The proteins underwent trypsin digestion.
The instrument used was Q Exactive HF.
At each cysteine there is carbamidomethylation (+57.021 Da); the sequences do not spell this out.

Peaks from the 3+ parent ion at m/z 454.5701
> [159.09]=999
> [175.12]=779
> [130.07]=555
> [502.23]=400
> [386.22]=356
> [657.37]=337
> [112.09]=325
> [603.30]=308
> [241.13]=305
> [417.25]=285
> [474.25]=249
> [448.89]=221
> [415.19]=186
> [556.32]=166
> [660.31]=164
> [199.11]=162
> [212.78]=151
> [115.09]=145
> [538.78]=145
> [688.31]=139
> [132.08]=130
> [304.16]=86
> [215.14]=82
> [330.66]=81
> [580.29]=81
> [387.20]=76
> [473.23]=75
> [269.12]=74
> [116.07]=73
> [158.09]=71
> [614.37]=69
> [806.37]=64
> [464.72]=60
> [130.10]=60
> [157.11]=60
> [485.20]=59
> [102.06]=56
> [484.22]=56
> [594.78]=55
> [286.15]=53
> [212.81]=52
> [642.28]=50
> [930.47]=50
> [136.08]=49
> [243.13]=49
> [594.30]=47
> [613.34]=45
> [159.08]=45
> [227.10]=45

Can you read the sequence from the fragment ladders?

With a charge of 3+, the precursor at m/z 454.5701 amounts to 1360.688 Da as a neutral molecule.

y series, reading in from the C-terminus, initial value water plus a proton (19.018):
y1 175.12: +156.10 = R
y2 304.16: +129.04 = E
y3 417.25: +113.09 = L/I
From the final y ion to the full peptide (MH+): 944.45 = a gap, left open

b series from the N-terminal end, starting value H+ (1.007):
b2 286.15: +285.14 = a mass that would fit E + R, or V + W
b3 415.19: +129.04 = E
b4 502.23: +87.04 = S
b5 688.31: +186.08 = W

From b 688.31, y 417.25 and the neutral mass: 257.14 = a mass that would fit E + K, or R + T

That gives <285.14>ESW<257.14>LER; these steps do not settle the rest. L = Leu or Ile.

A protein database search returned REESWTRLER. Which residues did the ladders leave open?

- RE: calculated 285.144, observed 285.14
- TR: calculated 257.149, observed 257.14
Total: 1360.685 Da calculated, 1360.688 Da from the precursor.

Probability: 0.99
Peaks accounted for:
175.12,y1 +R
304.16,y2 +E
417.25,y3 +L
474.25,y7^2+
538.78,y8^2+ +E
603.30,y9^2+ +E
286.15,b2 +RE
415.19,b3 +E
502.23,b4 +S
688.31,b5 +W
473.23,b7^2+ +TR
594.30,b9^2+ +LE
157.11,y1-H2O
158.09,y1-NH3
556.32,y4-NH3
657.37,y5-NH3
594.78,y9-NH3^2+
269.12,b2-NH3
484.22,b4-H2O
485.20,b4-NH3
464.72,b7-NH3^2+
387.20,a3
448.89,prec-NH3^3+
215.14,internal-LE-CO
243.13,internal-LE
102.06,imm E
112.09,imm R-NH3
159.09,imm W